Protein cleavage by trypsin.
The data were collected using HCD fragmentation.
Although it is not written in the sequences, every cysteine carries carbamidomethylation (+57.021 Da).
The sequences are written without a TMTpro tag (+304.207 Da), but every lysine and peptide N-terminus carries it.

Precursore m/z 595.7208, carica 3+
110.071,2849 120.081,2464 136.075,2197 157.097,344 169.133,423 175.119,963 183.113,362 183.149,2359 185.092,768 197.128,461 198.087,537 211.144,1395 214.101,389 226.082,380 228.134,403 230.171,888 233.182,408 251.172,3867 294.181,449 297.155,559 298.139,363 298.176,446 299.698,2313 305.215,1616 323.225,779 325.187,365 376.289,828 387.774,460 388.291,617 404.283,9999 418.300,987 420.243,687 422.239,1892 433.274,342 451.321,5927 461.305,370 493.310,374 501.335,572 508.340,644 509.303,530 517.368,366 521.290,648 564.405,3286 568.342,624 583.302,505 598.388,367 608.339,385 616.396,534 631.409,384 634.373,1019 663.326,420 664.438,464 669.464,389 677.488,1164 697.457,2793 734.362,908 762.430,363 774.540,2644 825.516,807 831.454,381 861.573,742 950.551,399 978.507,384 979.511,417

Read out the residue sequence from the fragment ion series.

For the precursor at m/z 595.7208 in charge state 3+, the neutral mass is 1784.141 Da.

y series (read from the C-terminus; start 19.018, water plus a proton):
y1 451.321: +432.303 = K(+304.21)
y2 564.405: +113.084 = L/I
y3 677.488: +113.083 = L/I
y4 774.540: +97.052 = P
y5 861.573: +87.033 = S
Subtracting the last y ion from MH+: 923.57 = a stretch of undetermined residues

b ladder, read from the N-terminal end, beginning with a proton (1.007):
b1 404.283: +403.276 = V with the terminal +304.21
b2 501.335: +97.052 = P
b3 598.388: +97.053 = P
b4 697.457: +99.069 = V
b5 825.516: +128.059 = Q

Across the two ladders, b 825.516 to the complement of y 861.573: 99.07 = V

Spectrum assigned to VPPVQVSPLIK (calc. 1784.142 Da). Note that the steps do not separate L from I.

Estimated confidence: 0.99
Identified fragments: [(451.321, "y1"), (564.405, "y2"), (677.488, "y3"), (774.540, "y4"), (387.774, "y4²⁺"), (861.573, "y5"), (404.283, "b1"), (501.335, "b2"), (598.388, "b3"), (697.457, "b4"), (825.516, "b5"), (376.289, "a1"), (669.464, "a4"), (157.097, "int. SP-CO"), (169.133, "int. PV-CO"), (183.149, "int. PL-CO"), (185.092, "int. SP"), (197.128, "int. PV"), (211.144, "int. PL"), (228.134, "int. VQ"), (294.181, "int. PPV"), (298.176, "int. SPL"), (325.187, "int. PVQ"), (422.239, "int. PPVQ"), (608.339, "int. PPVQVS"), (305.215, "whole tag")]